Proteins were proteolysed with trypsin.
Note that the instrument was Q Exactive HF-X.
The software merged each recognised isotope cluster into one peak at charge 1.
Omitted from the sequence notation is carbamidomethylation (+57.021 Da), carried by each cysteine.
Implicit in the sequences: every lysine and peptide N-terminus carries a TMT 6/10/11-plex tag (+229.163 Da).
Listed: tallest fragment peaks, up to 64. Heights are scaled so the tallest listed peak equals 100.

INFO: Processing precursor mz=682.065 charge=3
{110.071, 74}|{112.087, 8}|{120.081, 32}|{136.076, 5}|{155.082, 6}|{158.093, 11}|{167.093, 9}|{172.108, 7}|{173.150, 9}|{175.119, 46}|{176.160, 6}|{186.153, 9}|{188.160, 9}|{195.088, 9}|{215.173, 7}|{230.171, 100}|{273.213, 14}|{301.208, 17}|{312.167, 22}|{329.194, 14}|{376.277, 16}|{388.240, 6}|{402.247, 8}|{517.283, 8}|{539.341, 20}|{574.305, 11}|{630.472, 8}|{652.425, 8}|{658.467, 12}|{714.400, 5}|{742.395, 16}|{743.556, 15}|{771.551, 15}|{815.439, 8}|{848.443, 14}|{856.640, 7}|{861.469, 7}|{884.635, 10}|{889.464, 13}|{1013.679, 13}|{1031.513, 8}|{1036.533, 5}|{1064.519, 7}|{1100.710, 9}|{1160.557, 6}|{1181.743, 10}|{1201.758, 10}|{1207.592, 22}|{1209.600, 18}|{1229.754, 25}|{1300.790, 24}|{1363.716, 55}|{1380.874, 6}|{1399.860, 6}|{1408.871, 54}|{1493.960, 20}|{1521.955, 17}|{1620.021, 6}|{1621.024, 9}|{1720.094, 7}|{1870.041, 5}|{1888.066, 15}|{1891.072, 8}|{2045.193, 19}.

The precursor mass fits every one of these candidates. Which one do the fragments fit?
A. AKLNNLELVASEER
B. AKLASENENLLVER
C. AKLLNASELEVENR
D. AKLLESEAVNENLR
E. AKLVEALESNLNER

Result: D, AKLLESEAVNENLR.

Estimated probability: 99%
Annotation: imm R-NH3 112.09, y1-NH3 158.09, y1 175.12, cleaved tag 230.17, a1 273.21, b1 301.21, y3 402.25, a2 630.47, b2 658.47, a3 743.56, b3 771.55, y7 815.44, a4 856.64, b4 884.64, b5 1013.68, y9 1031.51, b6 1100.71, y10 1160.56, a7 1201.76, b7 1229.75, b8 1300.79, b9 1399.86